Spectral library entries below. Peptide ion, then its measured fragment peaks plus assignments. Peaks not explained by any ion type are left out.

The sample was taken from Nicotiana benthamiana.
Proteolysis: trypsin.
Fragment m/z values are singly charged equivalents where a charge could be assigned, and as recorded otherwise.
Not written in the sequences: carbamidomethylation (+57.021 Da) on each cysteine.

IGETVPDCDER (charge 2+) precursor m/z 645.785
102.055=18 = Imm-E
143.117=10 = a2
171.113=71 = b2
175.119=67 = y1
187.071=25 = internal GE
201.123=24 = internal TV
213.087=20 = internal PD
231.097=15 = internal ET
270.108=49 = internal GET-H2O
288.119=47 = internal GET
300.155=46 = b3
304.161=87 = y2
312.154=16 = internal VPD
383.192=85 = b4-H2O
387.186=37 = internal GETV
401.203=39 = b4
472.276=53 = a5
482.260=44 = b5-H2O
488.143=12 = internal PDCD
500.273=17 = b5
579.219=66 = y4
694.244=18 = y5
774.273=13 = y6-NH3
791.297=999 = y6
890.365=87 = y7
991.414=110 = y8
1120.455=13 = y9
1177.476=115 = y10
Confidence: secure